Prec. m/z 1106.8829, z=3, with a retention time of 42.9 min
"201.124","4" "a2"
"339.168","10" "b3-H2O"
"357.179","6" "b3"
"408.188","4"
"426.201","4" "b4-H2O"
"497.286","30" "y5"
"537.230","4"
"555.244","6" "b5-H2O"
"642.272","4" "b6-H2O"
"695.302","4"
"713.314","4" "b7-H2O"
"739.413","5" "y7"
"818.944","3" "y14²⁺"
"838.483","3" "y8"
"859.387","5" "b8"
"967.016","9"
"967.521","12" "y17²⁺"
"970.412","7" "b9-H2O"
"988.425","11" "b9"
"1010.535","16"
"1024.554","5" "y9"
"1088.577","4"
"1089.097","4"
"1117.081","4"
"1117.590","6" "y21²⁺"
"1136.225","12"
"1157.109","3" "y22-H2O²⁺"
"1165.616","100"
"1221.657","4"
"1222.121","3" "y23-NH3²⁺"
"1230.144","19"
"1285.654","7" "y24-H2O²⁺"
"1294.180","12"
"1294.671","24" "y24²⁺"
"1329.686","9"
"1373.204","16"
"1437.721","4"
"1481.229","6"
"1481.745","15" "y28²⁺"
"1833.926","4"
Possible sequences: {"EVQSESAQEPGGVSPAEAQRAWWVLEPPGAR": "90%"}
Elemental formula: C145H220N42O48 | Error: +6.1 ppm | Explained intensity: 43% | Cleavages seen: 11 of 30 | Observed mass: 3317.627 Da | Order not fixed by the main ion series: E1-Q3, S4-A7, G11-S14, P15-E17, A18-W22, L25-E26, P27-R31

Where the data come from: The origin of the sample is Homo sapiens. Cleaved with trypsin. Peptides were fragmented with HCD.